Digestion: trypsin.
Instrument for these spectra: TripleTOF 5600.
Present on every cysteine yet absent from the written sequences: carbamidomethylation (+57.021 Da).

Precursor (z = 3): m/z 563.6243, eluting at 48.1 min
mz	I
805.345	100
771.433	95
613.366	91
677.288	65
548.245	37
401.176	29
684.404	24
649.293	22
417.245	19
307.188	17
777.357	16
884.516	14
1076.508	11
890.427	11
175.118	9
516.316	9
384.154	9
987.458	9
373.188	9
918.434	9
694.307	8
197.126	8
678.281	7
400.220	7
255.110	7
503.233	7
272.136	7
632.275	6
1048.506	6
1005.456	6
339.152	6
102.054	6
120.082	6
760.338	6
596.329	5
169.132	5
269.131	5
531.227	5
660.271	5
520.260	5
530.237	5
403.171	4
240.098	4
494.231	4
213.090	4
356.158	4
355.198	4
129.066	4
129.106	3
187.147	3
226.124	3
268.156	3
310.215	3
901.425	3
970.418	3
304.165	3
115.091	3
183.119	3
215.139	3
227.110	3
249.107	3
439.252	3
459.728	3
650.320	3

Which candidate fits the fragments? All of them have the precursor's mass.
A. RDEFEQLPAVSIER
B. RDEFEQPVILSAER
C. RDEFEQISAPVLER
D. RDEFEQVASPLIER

Option C: RDEFEQISAPVLER.

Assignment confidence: 99%
Identified fragments: 102.054 = E immonium, 120.082 = F immonium, 175.118 = y1, 255.110 = b2-NH3, 272.136 = b2, 304.165 = y2, 307.188 = y5 2+, 310.215 = internal PVL, 339.152 = b5 2+, 355.198 = internal SAPV, 373.188 = a3, 384.154 = b3-NH3, 400.220 = y3-NH3, 401.176 = b3, 403.171 = b6 2+, 417.245 = y3, 439.252 = internal PVLE, 459.728 = b7 2+, 494.231 = b8-H2O 2+, 503.233 = b8 2+, 516.316 = y4, 530.237 = b4-H2O, 531.227 = b4-NH3, 548.245 = b4, 596.329 = y5-NH3, 613.366 = y5, 649.293 = a5, 660.271 = b5-NH3, 677.288 = b5, 684.404 = y6, 771.433 = y7, 777.357 = a6, 805.345 = b6, 884.516 = y8, 918.434 = b7, 987.458 = b8-H2O, 1005.456 = b8, 1048.506 = a9, 1076.508 = b9